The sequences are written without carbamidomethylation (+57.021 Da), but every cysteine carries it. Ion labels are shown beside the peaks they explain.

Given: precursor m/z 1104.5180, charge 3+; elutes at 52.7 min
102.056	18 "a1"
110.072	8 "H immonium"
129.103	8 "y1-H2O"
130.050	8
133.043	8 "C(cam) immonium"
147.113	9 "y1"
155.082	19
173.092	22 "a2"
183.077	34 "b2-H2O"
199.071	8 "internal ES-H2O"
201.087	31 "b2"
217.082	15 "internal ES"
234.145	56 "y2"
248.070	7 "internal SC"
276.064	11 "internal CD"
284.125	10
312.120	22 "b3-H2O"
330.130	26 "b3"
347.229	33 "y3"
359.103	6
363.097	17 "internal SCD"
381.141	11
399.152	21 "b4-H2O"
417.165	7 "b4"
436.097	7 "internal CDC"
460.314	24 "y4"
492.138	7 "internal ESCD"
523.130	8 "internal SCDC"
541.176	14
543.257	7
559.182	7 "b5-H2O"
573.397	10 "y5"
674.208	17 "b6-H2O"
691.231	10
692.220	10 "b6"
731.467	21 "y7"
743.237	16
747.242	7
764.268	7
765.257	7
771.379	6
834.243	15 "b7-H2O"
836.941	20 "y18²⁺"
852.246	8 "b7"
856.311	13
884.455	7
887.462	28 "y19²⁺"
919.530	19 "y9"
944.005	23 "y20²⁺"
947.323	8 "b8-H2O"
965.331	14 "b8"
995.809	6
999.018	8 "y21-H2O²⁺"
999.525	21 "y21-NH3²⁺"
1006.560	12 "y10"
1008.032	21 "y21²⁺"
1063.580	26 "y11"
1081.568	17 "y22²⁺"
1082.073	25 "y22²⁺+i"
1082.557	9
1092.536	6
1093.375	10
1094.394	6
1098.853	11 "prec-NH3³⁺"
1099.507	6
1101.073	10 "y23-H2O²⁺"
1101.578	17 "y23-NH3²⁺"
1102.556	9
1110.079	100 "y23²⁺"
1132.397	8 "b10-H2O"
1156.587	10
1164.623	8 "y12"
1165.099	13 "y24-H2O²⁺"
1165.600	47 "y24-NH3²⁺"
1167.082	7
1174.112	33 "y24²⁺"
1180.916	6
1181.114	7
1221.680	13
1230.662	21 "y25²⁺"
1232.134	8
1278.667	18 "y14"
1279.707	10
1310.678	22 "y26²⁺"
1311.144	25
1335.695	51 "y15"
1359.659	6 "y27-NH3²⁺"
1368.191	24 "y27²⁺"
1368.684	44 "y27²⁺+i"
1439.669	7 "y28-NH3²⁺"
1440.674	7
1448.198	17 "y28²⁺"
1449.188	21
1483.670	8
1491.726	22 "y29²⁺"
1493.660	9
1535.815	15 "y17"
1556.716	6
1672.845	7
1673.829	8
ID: EAESCDCLQGFQLTHSLGGGTGSGMGTLLLSK, toss-up; alternatively EAESCDCLQGFQLTHSLGGGTGSGMGTLLISK, toss-up
Mass alone cannot separate the I and L versions.
Observed mass: 3310.532 Da

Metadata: In terms of species, the sample is from Homo sapiens. The sample: strain: HEK293T; medium: DMEM with 10% fetal calf serum and 2 mM glutamine; method: Q Exactive, HCD, label-free. Enzyme used for proteolysis: trypsin. The data were collected using HCD fragmentation.